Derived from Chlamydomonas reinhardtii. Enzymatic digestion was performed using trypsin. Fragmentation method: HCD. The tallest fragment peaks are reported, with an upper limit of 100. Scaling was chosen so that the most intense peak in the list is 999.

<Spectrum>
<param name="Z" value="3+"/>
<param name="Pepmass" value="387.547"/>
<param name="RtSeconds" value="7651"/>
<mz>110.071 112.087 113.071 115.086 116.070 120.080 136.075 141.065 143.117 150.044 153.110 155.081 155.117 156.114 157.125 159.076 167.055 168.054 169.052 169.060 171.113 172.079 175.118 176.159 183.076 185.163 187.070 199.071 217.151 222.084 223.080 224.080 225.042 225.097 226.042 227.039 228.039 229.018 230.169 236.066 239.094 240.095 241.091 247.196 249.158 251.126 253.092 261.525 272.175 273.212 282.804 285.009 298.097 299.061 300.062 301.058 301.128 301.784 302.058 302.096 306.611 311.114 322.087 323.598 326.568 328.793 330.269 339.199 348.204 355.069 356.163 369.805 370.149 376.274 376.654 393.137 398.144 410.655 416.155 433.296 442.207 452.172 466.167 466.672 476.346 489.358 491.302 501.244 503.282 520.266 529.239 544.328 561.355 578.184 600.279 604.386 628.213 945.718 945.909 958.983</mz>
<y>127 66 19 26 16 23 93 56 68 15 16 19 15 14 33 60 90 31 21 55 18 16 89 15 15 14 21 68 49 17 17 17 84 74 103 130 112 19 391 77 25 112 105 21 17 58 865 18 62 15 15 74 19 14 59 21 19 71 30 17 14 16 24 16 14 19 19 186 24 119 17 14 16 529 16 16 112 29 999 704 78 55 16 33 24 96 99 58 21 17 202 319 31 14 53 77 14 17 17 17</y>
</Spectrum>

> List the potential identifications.
DHYLAQGK(tmt) (firm)

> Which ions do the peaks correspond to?
- 110.071: immonium H
- 136.075: immonium Y
- 217.151: y2++
- 225.097: a2
- 230.169: intact tag
- 253.092: b2
- 301.128: int(HY)
- 376.274: y1
- 398.144: b3-H2O
- 416.155: b3
- 433.296: y2
- 501.244: a4
- 529.239: b4
- 544.328: y3-NH3
- 561.355: y3
- 600.279: b5

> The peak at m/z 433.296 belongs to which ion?
What appears at m/z 433.296 is y2, namely the last 2 residues (GK), charge 1+.

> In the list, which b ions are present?
b2, b3, b4 and b5.

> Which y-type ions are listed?
y1, y2 and y3.